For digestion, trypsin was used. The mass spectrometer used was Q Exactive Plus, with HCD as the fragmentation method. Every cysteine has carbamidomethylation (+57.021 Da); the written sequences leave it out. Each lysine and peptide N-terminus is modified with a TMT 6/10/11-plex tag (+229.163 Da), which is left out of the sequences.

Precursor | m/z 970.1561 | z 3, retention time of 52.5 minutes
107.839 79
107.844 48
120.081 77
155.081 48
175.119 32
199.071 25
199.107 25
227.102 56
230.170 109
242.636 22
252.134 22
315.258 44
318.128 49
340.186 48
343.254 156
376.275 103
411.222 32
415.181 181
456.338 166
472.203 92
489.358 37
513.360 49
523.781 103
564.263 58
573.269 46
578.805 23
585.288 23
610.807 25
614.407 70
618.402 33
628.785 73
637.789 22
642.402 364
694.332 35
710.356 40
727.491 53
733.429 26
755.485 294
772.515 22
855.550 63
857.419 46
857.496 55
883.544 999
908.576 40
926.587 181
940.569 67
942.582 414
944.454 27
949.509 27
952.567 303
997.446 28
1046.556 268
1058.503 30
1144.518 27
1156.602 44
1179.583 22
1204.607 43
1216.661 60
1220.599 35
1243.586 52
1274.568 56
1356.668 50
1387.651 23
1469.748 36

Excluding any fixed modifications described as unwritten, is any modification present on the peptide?
Nope.

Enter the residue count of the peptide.
22 amino acid residues.

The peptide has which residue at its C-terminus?
K, that is, lysine.

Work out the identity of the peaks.
376.275  y1 +K
489.358  y2 +L
618.402  y3 +E
733.429  y4 +D
949.509  y6 +SE
1046.556  y7 +P
523.781  y7++
1216.661  y9 +GL
710.356  b4
857.419  b5 +F
944.454  b6 +S
1058.503  b7 +N
1274.568  b9 +SE
1387.651  b10 +L
120.081  imm(F)
230.170  whole tag

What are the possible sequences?
TESYFSNSELASFGLPSEDELK 99%

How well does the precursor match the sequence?
Expected m/z 970.1550; deviation +1.1 ppm.

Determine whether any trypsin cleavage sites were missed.
No, none.

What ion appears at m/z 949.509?
For m/z 949.509, the assignment is y6: the last 6 residues (SEDELK), charge 1+.

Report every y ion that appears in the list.
y1, y2, y3, y4, y6, y7 and y9.